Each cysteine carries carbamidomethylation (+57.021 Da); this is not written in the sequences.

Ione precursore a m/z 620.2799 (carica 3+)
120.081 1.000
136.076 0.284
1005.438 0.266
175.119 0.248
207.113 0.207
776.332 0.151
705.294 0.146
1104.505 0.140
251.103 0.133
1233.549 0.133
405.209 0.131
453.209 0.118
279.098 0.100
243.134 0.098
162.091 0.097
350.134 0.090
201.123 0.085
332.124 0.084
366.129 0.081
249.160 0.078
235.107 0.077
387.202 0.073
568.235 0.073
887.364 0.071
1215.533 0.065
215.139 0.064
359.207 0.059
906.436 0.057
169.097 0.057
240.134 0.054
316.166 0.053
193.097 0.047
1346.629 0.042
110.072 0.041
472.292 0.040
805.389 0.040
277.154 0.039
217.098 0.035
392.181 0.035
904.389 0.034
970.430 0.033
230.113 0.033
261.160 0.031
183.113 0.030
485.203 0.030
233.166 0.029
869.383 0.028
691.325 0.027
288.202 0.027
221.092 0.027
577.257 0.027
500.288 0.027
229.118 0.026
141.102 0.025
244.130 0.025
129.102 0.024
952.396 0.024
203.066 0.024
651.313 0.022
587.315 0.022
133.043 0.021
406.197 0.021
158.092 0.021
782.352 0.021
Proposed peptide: FSDYIEVTQAHDYDR
Confidence: confident, 99%
Other possibilities: none in contention
Modifications: none
Elemental formula: C82H115N21O29
Theoretical neutral mass: 1857.8170 Da
Precursor error: +0.5 ppm
Explained intensity: 78%
Backbone bonds with an ion: 12 of 14
Measured neutral mass: 1857.818 Da
Residues whose order the peaks leave open: F1-S2, Y13-D14
Peaks accounted for:
120.081 1.000 [F immonium]
136.076 0.284 [Y immonium]
1005.438 0.266 [y8]
175.119 0.248 [y1]
207.113 0.207 [a2]
776.332 0.151 [y6]
705.294 0.146 [y5]
1104.505 0.140 [y9]
251.103 0.133 [int. DY-CO]
1233.549 0.133 [y10]
405.209 0.131 [none]
453.209 0.118 [y3]
279.098 0.100 [int. DY]
243.134 0.098 [int. IE]
162.091 0.097 [none]
350.134 0.090 [b3]
201.123 0.085 [int. VT]
332.124 0.084 [b3-H2O]
366.129 0.081 [int. SDY]
249.160 0.078 [int. YI-CO]
235.107 0.077 [b2]
387.202 0.073 [none]
568.235 0.073 [y4]
887.364 0.071 [y7-NH3]
1215.533 0.065 [y10-H2O]
215.139 0.064 [int. IE-CO]
359.207 0.059 [none]
906.436 0.057 [none]
169.097 0.057 [none]
240.134 0.054 [none]
316.166 0.053 [none]
193.097 0.047 [none]
1346.629 0.042 [y11]
110.072 0.041 [H immonium]
472.292 0.040 [none]
805.389 0.040 [none]
277.154 0.039 [int. YI]
217.098 0.035 [b2-H2O]
392.181 0.035 [int. DYI]
904.389 0.034 [y7]
970.430 0.033 [none]
230.113 0.033 [int. TQ]
261.160 0.031 [none]
183.113 0.030 [int. VT-H2O]
485.203 0.030 [none]
233.166 0.029 [none]
869.383 0.028 [none]
691.325 0.027 [none]
288.202 0.027 [none]
221.092 0.027 [none]
577.257 0.027 [none]
500.288 0.027 [none]
229.118 0.026 [int. EV]
141.102 0.025 [none]
244.130 0.025 [none]
129.102 0.024 [none]
952.396 0.024 [none]
203.066 0.024 [int. SD]
651.313 0.022 [none]
587.315 0.022 [none]
133.043 0.021 [none]
406.197 0.021 [int. YIE]
158.092 0.021 [y1-NH3]
782.352 0.021 [none]

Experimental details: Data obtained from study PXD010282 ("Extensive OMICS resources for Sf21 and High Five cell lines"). Organisms in this study: Spodoptera frugiperda and Trichoplusia ni. Recorded for this sample: strain: Sf21; material: cells; extract: tryptic peptides, high pH reversed-phase prefractionated; method: MaxQuant Andromeda peak list, HCD FTMS. Digested with trypsin. Processing: isotope clusters collapsed and converted to charge 1; other peaks left as measured.